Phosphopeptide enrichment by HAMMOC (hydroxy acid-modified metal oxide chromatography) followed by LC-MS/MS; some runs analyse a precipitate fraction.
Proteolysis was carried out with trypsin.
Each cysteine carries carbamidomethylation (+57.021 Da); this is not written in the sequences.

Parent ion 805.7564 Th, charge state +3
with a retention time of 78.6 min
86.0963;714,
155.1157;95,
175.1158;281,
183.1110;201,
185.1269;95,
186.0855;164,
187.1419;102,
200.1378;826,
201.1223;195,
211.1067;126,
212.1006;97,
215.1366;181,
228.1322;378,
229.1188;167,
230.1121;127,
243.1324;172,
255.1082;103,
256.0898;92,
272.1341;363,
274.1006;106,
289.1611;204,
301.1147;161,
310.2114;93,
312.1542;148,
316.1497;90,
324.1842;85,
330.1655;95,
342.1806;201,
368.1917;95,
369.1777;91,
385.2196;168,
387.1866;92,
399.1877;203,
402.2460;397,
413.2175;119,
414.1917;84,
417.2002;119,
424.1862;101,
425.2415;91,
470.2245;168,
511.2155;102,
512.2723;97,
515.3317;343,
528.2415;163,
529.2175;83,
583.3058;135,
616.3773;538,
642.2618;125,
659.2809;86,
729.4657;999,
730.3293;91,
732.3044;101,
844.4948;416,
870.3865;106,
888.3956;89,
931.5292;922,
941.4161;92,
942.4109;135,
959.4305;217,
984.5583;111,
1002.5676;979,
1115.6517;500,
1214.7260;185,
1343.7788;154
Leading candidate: NINADMATGAIEVLASDLTIINR (prob. 0.99)
Modified residues: none
Chemical formula: C102H175N29O36S
Precursor mass error: -0.1 ppm
Backbone bonds with an ion: 20 of 22
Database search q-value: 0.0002
Order taken from the database: N1-I2, T8-G9
Peak annotations:
86.0963 imm. L/I
175.1158 y1
185.1269 int(AI)
186.0855 int(NA)
187.1419 int(LT-CO)
200.1378 a2
201.1223 int(EV-CO)
211.1067 b2-NH3
212.1006 int(ATG-H2O)
215.1366 int(LT)
228.1322 b2
229.1188 int(EV)
230.1121 int(ATG)
243.1324 int(IE)
256.0898 int(ASD-H2O)
272.1341 y2-NH3
274.1006 int(ASD)
289.1611 y2
301.1147 int(NAD)
312.1542 int(DLT-H2O)
316.1497 int(SDL)
330.1655 int(DLT)
342.1806 b3
385.2196 y3-NH3
387.1866 int(LASD)
402.2460 y3
413.2175 b4
417.2002 int(SDLT)
511.2155 b5-NH3
515.3317 y4
528.2415 b5
616.3773 y5
642.2618 b6-NH3
659.2809 b6
729.4657 y6
730.3293 b7
844.4948 y7
870.3865 b9-H2O
888.3956 b9
931.5292 y8
941.4161 b10-H2O
942.4109 b10-NH3
959.4305 b10
984.5583 y9-H2O
1002.5676 y9
1115.6517 y10
1214.7260 y11
1343.7788 y12